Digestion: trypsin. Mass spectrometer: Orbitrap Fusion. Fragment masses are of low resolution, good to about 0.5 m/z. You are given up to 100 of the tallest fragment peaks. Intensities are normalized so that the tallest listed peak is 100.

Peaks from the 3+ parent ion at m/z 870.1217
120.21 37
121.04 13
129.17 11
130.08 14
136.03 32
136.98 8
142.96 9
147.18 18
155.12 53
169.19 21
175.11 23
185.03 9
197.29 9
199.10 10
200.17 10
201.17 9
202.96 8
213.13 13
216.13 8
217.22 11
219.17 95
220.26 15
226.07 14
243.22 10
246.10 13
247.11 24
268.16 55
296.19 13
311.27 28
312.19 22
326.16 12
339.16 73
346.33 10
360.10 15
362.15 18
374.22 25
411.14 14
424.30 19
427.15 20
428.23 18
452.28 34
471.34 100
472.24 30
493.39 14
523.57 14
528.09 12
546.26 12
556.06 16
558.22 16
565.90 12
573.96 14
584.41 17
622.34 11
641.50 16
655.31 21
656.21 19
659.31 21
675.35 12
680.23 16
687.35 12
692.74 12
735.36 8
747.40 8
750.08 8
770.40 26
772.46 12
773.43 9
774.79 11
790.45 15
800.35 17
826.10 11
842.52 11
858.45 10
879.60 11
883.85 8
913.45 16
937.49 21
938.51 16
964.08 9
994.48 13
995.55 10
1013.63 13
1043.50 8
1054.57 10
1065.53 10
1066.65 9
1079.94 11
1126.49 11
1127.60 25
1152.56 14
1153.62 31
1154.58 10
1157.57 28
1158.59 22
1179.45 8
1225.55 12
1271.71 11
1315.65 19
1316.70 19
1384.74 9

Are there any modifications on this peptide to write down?
No, nothing to report.

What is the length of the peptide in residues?
25 residues.

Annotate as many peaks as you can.
* 471.34 = y5+
* 339.16 = b4+
* 268.16 = b3+
* 155.12 = b2+
* 452.28 = b5+
* 136.03 = imm. Y
* 472.24 = y5+ isotope
* 1157.57 = y11+
* 374.22 = y4+
* 1158.59 = y11+ isotope
* 424.30 = a5+ or y12+++
* 147.18 = y1+
* 584.41 = y6+
* 130.08 = y1-NH3+
* 246.10 = y2+
* 994.48 = y10+
* 1225.55 = b12+
* 879.60 = y9+
* 1126.49 = b11+
* 995.55 = y10+ isotope

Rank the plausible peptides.
PGLAIVESDEDVLLYDTGHIPGAVK (near certain)

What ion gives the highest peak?
The annotation at m/z 471.34 is y5+, which stands for the last 5 residues (PGAVK), charge 1+.

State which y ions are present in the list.
y1, y2, y4, y5, y6, y9, y10 and y11.

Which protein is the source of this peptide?
Sulfurtransferase (MSMEG_1809, A0QTE3), residues 33 to 57.

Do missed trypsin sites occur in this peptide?
None.